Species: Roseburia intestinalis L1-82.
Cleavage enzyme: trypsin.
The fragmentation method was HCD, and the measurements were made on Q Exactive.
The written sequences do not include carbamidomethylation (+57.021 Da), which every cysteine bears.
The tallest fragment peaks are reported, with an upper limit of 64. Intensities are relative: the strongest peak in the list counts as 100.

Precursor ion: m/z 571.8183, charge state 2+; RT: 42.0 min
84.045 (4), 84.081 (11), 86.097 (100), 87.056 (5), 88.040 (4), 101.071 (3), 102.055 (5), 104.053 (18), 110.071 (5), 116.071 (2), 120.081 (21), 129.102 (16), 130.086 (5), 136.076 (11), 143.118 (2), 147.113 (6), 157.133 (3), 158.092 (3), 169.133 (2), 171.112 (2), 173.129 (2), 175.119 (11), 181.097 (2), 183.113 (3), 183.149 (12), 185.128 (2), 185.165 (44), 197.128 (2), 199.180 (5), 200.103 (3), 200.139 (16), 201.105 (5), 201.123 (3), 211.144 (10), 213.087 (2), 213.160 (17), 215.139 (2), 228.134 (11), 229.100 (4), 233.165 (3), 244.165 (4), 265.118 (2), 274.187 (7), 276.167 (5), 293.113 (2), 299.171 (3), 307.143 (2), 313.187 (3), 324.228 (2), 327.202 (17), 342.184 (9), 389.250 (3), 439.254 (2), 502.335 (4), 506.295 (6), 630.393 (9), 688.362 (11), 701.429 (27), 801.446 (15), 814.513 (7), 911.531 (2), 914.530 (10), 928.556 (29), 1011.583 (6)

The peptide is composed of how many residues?
Length: 10 residues.

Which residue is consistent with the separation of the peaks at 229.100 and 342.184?
The separation is 113.084, consistent with leucine or isoleucine (L/I) at residue mass 113.084.

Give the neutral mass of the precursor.
Taking the proton mass 1.00728 off the m/z and then multiplying by 2 gives 1141.622 Da.

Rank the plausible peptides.
MPLLDGIEVR
Confidence: high, 99%

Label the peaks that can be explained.
86.097: imm(L/I), 104.053: imm(M), 801.446: y(7), 688.362: y(6), 175.119: y(1), 914.530: y(8), 342.184: b(3), 274.187: y(2), 506.295: y(9)^2, 1011.583: y(9), 201.105: a(2), 102.055: imm(E), 84.045: imm(E-H2O), 229.100: b(2), 88.040: imm(D), 158.092: y(1)-NH3, 324.228: internal PLL, 439.254: internal PLLD
Probably co-isolated: VINIAQIITR (2+), giving 213.160: b(2), 276.167: y(2), 327.202: b(3), 389.250: y(3), 502.335: y(4), 630.393: y(5), 701.429: y(6), 814.513: y(7), 928.556: y(8)